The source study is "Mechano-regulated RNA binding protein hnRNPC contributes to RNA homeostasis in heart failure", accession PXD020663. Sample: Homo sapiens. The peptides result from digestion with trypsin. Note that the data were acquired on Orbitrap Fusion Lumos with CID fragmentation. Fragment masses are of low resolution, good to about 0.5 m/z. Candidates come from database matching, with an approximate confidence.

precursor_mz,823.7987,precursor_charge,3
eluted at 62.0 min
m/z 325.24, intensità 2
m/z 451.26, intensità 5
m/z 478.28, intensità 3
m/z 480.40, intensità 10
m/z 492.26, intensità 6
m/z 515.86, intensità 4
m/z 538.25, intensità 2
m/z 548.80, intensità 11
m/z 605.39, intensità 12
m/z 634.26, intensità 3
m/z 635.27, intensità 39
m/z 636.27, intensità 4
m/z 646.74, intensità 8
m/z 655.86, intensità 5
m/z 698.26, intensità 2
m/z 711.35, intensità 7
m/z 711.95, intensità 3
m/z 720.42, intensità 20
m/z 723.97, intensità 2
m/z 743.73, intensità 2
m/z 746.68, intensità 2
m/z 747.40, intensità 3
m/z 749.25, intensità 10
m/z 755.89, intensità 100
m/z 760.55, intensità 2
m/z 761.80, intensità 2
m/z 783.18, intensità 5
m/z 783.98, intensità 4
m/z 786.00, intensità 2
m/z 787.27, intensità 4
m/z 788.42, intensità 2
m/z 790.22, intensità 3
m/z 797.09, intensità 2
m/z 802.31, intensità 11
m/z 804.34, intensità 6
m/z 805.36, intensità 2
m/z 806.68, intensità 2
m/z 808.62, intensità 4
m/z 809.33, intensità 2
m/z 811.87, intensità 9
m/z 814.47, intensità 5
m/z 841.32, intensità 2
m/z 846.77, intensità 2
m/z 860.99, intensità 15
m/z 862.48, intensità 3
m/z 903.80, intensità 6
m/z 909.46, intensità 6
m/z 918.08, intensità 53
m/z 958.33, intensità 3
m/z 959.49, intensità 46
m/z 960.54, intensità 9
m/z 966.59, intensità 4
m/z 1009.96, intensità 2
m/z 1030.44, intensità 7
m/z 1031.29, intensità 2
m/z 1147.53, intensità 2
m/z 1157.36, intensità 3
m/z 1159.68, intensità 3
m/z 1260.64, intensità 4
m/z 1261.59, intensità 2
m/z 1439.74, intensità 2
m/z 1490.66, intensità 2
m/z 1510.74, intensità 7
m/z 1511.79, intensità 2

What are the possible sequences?
[TMTpro]-SEEHPVLLTEAPLNPSK[TMTpro] (confidence 0.99)

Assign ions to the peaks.
451.26	y(1)
538.25	y(2)
635.27	y(3)
749.25	y(4)
862.48	y(5)
959.49	y(6)
480.40	y(6)^2
515.86	y(7)^2
1159.68	y(8)
1260.64	y(9)
787.27	b(4)
492.26	b(6)^2
548.80	b(7)^2
605.39	b(8)^2
655.86	b(9)^2
1439.74	b(10)
720.42	b(10)^2
1510.74	b(11)
755.89	b(11)^2
804.34	b(12)^2
860.99	b(13)^2
918.08	b(14)^2
1009.96	b(16)^2
646.74	b(9)-H2O^2
711.35	b(10)-H2O^2
636.27	y(3) iso1
788.42	b(4) iso1
960.54	y(6) iso1
1261.59	y(9) iso1
1511.79	b(11) iso1

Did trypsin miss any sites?
Zero missed sites.

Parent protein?
Beta-centractin (ACTR1B, P42025), residues 103 to 119.

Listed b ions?
b4, b6, b7, b8, b9, b10, b11, b12, b13, b14 and b16.